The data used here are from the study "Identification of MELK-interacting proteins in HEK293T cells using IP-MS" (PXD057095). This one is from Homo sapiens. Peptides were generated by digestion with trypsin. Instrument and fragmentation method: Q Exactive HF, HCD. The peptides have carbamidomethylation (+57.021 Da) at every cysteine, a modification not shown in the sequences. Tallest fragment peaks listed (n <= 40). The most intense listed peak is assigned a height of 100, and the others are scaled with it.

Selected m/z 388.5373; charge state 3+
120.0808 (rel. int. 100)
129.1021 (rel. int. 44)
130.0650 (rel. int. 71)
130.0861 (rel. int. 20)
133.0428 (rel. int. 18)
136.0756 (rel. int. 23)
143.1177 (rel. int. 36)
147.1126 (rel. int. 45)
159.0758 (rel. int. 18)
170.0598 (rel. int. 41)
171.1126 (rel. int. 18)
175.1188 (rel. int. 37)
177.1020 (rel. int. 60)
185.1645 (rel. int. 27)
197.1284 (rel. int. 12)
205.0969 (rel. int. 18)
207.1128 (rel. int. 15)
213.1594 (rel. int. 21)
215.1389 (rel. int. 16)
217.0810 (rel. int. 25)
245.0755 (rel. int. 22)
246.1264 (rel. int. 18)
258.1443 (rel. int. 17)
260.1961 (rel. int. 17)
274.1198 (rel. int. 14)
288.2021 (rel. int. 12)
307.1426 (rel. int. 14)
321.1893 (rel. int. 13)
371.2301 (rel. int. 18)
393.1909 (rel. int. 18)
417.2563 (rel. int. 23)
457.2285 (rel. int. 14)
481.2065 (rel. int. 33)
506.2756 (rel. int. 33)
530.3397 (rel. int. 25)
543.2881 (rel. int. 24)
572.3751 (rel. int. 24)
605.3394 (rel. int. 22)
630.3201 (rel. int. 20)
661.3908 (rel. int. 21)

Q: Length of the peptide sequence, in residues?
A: Residue count: 10.

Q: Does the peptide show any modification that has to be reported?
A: Negative.

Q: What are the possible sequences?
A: LVEDILSSCK
ID confidence: 0.99

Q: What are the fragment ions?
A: 129.1021 -> y1-H2O; 130.0861 -> y1-NH3; 133.0428 -> imm C(cam); 147.1126 -> y1; 185.1645 -> a2; 213.1594 -> b2; 307.1426 -> y2; 457.2285 -> b4; 481.2065 -> y4

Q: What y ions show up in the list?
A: y1, y2 and y4.

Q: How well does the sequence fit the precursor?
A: The computed m/z is 388.5374; the error is therefore -0.3 ppm.